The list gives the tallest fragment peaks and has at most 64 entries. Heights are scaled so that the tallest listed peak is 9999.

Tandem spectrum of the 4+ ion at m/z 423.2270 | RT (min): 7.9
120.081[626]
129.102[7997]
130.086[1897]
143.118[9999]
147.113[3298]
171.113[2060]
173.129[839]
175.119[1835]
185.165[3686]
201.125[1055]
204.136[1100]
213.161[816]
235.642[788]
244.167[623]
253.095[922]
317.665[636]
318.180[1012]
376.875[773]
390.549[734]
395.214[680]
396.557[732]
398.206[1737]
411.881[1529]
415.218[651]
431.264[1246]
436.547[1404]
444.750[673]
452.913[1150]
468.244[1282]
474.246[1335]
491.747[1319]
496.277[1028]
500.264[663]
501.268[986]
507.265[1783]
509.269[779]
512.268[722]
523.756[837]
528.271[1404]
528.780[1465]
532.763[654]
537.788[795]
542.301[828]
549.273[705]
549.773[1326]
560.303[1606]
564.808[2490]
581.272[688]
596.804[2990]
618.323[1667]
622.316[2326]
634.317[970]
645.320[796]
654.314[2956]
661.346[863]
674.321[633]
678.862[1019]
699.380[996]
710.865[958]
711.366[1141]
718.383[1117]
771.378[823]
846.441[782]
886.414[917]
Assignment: GLVLDHGARHPDM[Oxidation]KK (99%)
Modifications: oxidation on M13; Elemental formula: C72H120N24O21S; Monoisotopic mass: 1688.8781 Da; Error: +0.5 ppm; Bond coverage: 8 of 14; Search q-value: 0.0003; Observed mass: 1688.879 Da; Order not fixed by the main ion series: G1-L2, G7-R9, P11-K14
Peak annotations:
147.113	y(1)
634.317	y(5)
317.665	y(5)++
771.378	y(6)
528.271	y(9)++
596.804	y(10)++
398.206	y(10)+++
654.314	y(11)++
436.547	y(11)+++
710.865	y(12)++
474.246	y(12)+++
507.265	y(13)+++
171.113	b(2)
318.180	b(6)++
528.780	b(10)++
129.102	y(1)-H2O
130.086	y(1)-NH3
496.277	y(9)-CH4SO++
564.808	y(10)-CH4SO++
622.316	y(11)-CH4SO++
645.320	y(11)-H2O++
678.862	y(12)-CH4SO++
143.118	a(2)
711.366	y(12)++ M+1

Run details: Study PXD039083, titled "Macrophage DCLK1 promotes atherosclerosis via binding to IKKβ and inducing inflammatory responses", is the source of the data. The biological source of the sample is Homo sapiens. Conditions of this sample: strain: HEK293T; material: cell lysate immunoprecipitate; genotype: Flag-DCLK1 overexpression; extract: co-immunoprecipitation. Digested with trypsin. Measured on Q Exactive Plus (HCD).